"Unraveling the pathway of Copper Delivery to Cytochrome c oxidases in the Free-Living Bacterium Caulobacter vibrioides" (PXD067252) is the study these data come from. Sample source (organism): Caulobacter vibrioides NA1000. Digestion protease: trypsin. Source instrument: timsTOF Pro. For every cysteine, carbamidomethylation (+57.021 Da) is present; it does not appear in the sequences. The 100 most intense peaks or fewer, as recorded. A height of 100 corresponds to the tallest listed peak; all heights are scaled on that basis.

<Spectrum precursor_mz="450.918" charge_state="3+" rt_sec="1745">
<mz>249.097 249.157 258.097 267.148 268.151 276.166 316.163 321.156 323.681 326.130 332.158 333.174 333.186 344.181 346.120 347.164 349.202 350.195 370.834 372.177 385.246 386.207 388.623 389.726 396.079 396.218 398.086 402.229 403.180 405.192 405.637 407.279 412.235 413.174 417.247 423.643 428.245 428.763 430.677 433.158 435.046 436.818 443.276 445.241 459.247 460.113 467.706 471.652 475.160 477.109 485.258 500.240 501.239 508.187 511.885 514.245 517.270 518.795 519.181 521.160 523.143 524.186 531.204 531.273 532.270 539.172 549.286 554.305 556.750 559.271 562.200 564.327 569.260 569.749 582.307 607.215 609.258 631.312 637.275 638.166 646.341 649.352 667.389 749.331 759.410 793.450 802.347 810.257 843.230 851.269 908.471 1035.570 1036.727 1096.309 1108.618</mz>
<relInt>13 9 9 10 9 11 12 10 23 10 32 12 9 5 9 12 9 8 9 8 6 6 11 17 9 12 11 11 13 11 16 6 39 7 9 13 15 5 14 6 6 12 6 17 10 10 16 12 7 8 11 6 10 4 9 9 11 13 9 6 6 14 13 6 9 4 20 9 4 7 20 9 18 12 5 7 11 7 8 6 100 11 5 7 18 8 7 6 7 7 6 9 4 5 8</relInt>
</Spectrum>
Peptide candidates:
#1 FPAYLIPHHQK (high, 90%)
Backbone bonds with an ion: 5 of 10
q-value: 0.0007
Taxon: Caulobacter vibrioides
Order not fixed by the main ion series: F1-A3, Y4-L5, H9-K11
Matched peaks: 316.163 b(3), 323.681 y(5)++, 332.158 internal PAY, 372.177 internal PHH, 403.180 internal HHQ, 412.235 y(3), 428.245 y(7)-NH3++, 445.241 p-NH3+++, 485.258 internal IPHH, 532.270 y(4)-NH3, 549.286 y(4), 646.341 y(5), 759.410 y(6), 1035.570 y(8)